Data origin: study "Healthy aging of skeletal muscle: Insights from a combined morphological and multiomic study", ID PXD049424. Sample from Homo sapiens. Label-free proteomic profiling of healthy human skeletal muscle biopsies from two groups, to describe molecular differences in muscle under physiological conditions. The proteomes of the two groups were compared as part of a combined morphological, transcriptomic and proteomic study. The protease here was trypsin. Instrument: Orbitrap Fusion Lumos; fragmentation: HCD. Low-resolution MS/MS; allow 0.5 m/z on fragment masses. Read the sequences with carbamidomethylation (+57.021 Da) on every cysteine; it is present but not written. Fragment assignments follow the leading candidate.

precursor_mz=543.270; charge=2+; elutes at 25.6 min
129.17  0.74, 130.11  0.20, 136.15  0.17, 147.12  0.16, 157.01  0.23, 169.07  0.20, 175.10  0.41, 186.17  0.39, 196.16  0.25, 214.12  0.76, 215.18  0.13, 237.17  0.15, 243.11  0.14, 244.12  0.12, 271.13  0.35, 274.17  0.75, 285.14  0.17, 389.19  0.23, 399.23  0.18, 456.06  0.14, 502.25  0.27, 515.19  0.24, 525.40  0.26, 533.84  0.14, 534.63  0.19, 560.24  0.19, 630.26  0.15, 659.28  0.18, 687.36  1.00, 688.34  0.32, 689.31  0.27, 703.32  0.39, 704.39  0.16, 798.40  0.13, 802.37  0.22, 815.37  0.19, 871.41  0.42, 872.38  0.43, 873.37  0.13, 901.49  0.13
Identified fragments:
  175.10 y1
  274.17 y2
  389.19 y3
  502.25 y4
  630.26 y5
  687.36 y6
  815.37 y7
  872.38 y8
  157.01 b2
  214.12 b3
  271.13 b4
  399.23 b5
  798.40 y7-NH3
  196.16 b3-H2O
  129.17 a2
  186.17 a3
  243.11 a4
  688.34 y6 13C
  873.37 y8 13C
Putative IDs:
  [Formyl]-GAGGQGQLDVR (90%)
Calculated mass: 1084.5261 Da; Intensity explained: 62%; Residues the ladder does not order: G1-A2